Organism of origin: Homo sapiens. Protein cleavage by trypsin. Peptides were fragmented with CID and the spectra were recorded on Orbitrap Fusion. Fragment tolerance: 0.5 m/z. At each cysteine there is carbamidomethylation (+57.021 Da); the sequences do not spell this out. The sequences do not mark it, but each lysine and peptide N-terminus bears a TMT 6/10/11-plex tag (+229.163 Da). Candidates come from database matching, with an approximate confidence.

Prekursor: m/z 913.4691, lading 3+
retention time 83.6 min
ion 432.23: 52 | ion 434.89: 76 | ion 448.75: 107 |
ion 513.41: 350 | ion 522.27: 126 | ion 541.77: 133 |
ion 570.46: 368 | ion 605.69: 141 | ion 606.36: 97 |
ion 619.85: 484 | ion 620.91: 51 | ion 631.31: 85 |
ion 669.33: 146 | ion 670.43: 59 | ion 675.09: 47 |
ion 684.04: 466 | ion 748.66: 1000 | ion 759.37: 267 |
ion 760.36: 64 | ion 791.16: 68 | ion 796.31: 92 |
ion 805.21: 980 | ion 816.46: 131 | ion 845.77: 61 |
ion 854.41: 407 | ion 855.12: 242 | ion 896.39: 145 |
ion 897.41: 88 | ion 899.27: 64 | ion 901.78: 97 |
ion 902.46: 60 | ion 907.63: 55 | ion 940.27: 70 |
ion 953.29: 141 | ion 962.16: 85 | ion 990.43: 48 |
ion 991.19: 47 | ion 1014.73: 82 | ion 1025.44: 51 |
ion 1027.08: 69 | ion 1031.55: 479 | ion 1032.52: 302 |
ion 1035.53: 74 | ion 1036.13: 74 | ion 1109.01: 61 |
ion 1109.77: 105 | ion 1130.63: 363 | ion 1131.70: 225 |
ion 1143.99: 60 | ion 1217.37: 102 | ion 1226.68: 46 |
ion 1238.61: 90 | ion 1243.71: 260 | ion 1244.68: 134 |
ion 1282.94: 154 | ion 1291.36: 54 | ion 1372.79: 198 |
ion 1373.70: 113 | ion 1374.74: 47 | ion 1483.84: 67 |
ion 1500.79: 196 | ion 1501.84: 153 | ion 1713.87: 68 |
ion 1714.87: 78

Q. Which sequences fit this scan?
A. AMAQQHEGGVQELVNTFFSFLR
Probability: 99%
Other possibilities: none

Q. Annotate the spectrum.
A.
  522.27 y4
  669.33 y5
  816.46 y6
  1031.55 y8
  1130.63 y9
  1243.71 y10
  1372.79 y11
  1500.79 y12
  1713.87 y15
  990.43 y17++
  432.23 b2
  631.31 b4
  759.37 b5
  896.39 b6
  448.75 b6++
  1025.44 b7
  513.41 b7++
  541.77 b8++
  570.46 b9++
  1238.61 b10
  619.85 b10++
  684.04 b11++
  748.66 b12++
  805.21 b13++
  854.41 b14++
  962.16 b16++
  1035.53 b17++
  1109.01 b18++
  1282.94 b21++
  1483.84 y12-NH3
  675.09 b11-H2O++
  902.46 b15-H2O++
  1217.37 b20-H2O++
  907.63 prec-H2O+++
  670.43 y5 isotope
  760.36 b5 isotope
  897.41 b6 isotope
  1032.52 y8 isotope
  1131.70 y9 isotope
  1244.68 y10 isotope
  1373.70 y11 isotope
  1501.84 y12 isotope
  1714.87 y15 isotope

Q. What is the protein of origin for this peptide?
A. Nuclear migration protein nudC (NUDC, Q9Y266), residues 16 to 37.

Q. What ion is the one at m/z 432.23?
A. m/z 432.23 is assigned as b2, that is, the first 2 residues (AM), charge 1+.

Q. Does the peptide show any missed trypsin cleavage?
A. No missed sites.

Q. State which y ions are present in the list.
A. y4, y5, y6, y8, y9, y10, y11, y12, y15 and y17.